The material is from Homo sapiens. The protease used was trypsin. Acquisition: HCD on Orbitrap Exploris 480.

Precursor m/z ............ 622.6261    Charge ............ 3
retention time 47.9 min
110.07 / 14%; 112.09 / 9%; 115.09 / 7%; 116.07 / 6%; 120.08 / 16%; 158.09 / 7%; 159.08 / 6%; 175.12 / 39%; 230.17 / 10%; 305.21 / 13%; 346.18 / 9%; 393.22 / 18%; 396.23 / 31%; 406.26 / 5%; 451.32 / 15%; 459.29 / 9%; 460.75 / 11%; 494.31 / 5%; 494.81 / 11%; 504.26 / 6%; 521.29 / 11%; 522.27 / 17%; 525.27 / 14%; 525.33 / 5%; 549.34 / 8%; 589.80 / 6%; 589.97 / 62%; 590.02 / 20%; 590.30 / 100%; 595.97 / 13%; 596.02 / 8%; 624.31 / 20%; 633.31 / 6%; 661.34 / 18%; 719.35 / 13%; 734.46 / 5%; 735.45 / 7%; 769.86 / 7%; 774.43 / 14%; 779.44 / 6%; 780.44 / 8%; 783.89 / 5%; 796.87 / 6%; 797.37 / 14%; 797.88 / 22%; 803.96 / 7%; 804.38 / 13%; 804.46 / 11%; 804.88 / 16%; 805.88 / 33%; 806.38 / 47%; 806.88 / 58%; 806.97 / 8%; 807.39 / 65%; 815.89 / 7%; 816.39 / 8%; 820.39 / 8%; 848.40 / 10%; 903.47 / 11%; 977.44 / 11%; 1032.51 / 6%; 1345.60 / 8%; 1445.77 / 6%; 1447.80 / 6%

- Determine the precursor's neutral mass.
  First m/z − 1.00728, then × 3: 1864.856 Da.

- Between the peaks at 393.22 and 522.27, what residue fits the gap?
  Here the gap is 129.05, a match for glutamate (E) with its residue mass of 129.04.

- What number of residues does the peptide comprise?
  Residues: 12.

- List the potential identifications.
  [TMTpro]-TDS[Phospho]EEEIREAFR (0.99)

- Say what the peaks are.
  175.12 y1
393.22 y3
522.27 y4
396.23 y6^2
460.75 y7^2
525.27 y8^2
589.80 y9^2
406.26 b1
521.29 b2
158.09 y1-NH3
504.26 y4-H2O
661.34 y5-NH3
774.43 y6-NH3
903.47 y7-NH3
1032.51 y8-NH3
624.31 y10-H3PO4^2
719.35 b4-H3PO4
848.40 b5-H3PO4
977.44 b6-H3PO4
589.97 p-H3PO4^3
112.09 immonium R-NH3
120.08 immonium F
305.21 intact tag
590.30 p-H3PO4^3 iso1

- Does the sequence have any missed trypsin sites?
  Yes, 1: after R8.

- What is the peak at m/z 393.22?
  m/z: 393.22 | Ion: y3 | Description: the last 3 residues (AFR), charge 1+

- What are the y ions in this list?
  y1, y3, y4, y6, y7, y8 and y9.